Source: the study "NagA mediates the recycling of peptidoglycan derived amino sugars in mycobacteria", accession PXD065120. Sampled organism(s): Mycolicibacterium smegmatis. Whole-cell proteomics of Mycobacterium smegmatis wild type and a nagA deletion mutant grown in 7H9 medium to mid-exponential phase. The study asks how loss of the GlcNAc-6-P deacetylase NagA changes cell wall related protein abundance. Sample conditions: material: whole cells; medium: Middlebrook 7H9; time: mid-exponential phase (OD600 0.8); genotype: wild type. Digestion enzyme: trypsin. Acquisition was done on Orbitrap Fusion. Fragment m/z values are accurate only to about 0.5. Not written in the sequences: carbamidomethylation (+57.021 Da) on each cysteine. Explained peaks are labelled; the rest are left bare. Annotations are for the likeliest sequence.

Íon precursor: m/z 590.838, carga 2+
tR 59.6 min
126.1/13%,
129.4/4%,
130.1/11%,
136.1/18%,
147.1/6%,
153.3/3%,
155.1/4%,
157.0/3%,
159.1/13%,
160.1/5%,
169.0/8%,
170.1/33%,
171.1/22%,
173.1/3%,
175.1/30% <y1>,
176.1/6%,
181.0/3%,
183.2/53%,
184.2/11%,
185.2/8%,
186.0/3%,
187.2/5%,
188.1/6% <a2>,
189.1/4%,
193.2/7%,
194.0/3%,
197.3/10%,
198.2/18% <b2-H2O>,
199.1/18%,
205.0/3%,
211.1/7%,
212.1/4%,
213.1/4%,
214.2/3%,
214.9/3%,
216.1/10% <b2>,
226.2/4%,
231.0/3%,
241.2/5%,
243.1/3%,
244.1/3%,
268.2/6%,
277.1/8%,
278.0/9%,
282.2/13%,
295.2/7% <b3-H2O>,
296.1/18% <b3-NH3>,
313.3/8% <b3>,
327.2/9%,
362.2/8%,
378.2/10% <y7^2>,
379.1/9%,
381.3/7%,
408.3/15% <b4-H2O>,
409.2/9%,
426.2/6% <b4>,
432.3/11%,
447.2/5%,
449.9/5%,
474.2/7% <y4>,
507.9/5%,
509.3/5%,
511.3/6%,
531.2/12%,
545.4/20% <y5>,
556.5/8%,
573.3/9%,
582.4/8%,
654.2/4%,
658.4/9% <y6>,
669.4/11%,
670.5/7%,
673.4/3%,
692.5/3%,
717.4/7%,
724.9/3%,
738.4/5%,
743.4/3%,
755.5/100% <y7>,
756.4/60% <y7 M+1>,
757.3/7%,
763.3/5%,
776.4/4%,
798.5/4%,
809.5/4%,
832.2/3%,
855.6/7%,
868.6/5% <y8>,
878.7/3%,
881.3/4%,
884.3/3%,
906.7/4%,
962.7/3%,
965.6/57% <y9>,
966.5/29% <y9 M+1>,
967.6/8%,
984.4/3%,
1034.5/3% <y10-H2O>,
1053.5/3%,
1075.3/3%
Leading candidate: QSPIPIALGER - 0.99
Modified residues: none | Formula: C52H89N15O16 | Theoretical neutral mass: 1179.6612 Da | Explained intensity: 42% | Backbone bonds with an ion: 7 of 10 | Precursor neutral mass: 1179.661 Da